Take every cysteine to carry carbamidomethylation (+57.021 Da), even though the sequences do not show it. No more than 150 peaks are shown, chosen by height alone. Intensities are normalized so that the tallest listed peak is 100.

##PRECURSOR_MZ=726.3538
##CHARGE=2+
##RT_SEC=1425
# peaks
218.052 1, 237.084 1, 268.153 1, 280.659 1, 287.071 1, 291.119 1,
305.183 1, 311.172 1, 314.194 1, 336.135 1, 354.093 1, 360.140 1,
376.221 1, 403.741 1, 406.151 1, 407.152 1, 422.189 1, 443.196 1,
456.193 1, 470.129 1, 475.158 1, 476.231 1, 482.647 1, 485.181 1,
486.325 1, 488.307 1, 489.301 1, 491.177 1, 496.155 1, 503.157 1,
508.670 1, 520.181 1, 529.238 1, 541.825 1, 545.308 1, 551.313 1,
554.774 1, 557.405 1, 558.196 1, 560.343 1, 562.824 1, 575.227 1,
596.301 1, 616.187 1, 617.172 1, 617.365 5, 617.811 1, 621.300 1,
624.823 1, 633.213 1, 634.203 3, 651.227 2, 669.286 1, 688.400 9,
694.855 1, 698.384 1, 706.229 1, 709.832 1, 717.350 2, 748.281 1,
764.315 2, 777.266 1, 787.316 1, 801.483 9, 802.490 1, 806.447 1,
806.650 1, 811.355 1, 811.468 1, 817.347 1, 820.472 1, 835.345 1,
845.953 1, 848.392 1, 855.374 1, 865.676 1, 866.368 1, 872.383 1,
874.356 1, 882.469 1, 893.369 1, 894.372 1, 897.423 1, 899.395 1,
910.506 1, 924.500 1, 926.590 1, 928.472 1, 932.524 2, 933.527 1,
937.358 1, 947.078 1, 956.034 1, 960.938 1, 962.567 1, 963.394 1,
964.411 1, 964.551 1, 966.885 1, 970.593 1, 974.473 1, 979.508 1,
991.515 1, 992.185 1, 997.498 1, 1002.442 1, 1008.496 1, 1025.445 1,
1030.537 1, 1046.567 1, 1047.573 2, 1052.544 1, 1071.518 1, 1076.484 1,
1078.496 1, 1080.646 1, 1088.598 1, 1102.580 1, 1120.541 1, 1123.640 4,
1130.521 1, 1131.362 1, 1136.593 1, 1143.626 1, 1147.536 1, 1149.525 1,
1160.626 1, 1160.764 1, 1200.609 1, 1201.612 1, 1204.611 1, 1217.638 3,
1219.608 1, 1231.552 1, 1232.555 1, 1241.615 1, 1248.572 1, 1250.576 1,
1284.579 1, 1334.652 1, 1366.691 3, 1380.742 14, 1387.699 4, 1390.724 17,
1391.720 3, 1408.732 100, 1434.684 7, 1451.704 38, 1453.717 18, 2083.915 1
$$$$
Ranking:
1. SM[Oxidation]GNNMLAGALATGK [90%]
Monoisotopic mass: 1450.6908 Da; Share of listed intensity explained: 29%; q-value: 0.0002; Specificity: one end was not made by the enzyme
Fragment ions:
- 1451.704: p
- 688.400: y8
- 801.483: y9
- 617.365: y7
- 634.203: b6-NH3
- 1217.638: y13
- 651.227: b6
- 932.524: y10
- 764.315: b7
- 717.350: p-H2O²⁺
- 376.221: y4
- 503.157: b5-NH3
- 520.181: b5
- 1160.626: y12
- 933.527: y10 isotope
- 1076.484: b11
- 1046.567: y11
- 802.490: y9 isotope
- 835.345: b8
- 305.183: y3
- 1200.609: y13-NH3
- 560.343: y6
- 817.347: b8-H2O
- 633.213: b6-H2O
- 1147.536: b12
- 489.301: y5
- 1201.612: y13-NH3 isotope
- 1130.521: b12-NH3
- 963.394: b10
- 1248.572: b13
- 1231.552: b13-NH3
- 1232.555: b13-NH3 isotope
- 874.356: b9-H2O

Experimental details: The sample originates from Phytophthora nicotianae. Sample conditions: material: zoospore flagella membrane fraction; time: zoospore stage; medium: V8 liquid medium, then 2% water agar for 7 days, zoospores released in water; extract: membrane-enriched (Mem-PER), SDS-PAGE gel band in-gel tryptic digest. Cleavage enzyme: trypsin. Instrument: timsTOF Pro.